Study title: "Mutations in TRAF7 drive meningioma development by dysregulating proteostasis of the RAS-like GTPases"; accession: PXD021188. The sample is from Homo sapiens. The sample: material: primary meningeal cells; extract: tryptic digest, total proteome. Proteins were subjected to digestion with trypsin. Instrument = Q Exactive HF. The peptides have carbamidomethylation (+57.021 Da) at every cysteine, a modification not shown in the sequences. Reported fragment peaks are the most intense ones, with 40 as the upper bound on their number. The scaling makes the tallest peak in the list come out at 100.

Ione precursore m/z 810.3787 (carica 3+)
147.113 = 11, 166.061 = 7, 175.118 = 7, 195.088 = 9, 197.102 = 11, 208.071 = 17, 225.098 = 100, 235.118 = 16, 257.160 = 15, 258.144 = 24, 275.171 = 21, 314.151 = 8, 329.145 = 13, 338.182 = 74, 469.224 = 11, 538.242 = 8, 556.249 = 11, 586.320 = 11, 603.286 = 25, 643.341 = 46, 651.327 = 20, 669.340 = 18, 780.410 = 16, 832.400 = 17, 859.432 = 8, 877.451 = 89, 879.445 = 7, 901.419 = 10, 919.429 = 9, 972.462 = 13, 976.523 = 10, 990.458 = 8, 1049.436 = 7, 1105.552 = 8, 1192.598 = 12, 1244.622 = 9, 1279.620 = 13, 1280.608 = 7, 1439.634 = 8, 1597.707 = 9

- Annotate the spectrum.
    147.113 y_1
  275.171 y_2
  586.320 y_5
  643.341 y_6
  780.410 y_7
  877.451 y_8
  976.523 y_9
  1105.552 y_10
  1192.598 y_11
  1279.620 y_12
  1439.634 y_13
  1597.707 y_15
  225.098 b_2
  338.182 b_3
  469.224 b_4
  235.118 b_4^2+
  556.249 b_5
  669.340 b_6
  832.400 b_7
  919.429 b_8
  990.458 b_9
  257.160 y_2-18
  258.144 y_2-17
  859.432 y_8-18
  538.242 b_5-18
  651.327 b_6-18
  901.419 b_8-18
  972.462 b_9-18
  197.102 a_2
  195.088 int HG
  603.286 int PHGPVD

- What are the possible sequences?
  SHLMSLYSACSSEVPHGPVDQK - 99%

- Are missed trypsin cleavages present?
  No missed cleavages.

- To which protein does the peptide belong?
  BAG family molecular chaperone regulator 2 (BAG2, O95816), residues 133 to 154.

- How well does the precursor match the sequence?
  Calculated m/z 810.3790 implies an error of -0.4 ppm.

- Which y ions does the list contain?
  y1, y2, y5, y6, y7, y8, y9, y10, y11, y12, y13 and y15.